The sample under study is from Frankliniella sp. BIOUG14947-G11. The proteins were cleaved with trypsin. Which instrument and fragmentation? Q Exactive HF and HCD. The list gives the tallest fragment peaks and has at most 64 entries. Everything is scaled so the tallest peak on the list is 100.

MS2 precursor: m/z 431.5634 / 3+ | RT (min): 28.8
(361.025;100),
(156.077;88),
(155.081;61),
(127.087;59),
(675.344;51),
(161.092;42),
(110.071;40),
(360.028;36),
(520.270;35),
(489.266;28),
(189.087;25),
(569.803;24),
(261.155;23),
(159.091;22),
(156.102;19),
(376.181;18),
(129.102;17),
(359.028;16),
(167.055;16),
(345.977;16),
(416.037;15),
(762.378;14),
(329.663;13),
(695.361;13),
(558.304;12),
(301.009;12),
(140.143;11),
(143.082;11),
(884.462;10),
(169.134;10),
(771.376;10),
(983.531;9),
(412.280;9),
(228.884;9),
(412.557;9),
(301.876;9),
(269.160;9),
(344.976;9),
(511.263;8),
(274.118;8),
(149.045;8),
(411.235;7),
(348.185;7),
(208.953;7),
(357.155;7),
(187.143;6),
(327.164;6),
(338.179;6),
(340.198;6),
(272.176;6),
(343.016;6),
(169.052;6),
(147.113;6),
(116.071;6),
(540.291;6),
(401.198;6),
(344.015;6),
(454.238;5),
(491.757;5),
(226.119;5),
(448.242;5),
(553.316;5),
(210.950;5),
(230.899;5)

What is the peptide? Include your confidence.
GPVGSK[+72.0211]HFAAIH
P(correct): 90%

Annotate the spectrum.
110.07 -> H immonium; 127.09 -> a2; 155.08 -> b2; 156.08 -> y1; 269.16 -> y2; 340.20 -> y3; 348.19 -> y6++; 411.24 -> y4; 412.56 -> y11+++; 448.24 -> y7++; 491.76 -> y8++; 511.26 -> y9-H2O++; 520.27 -> y9++; 558.30 -> y5; 569.80 -> y10++; 695.36 -> y6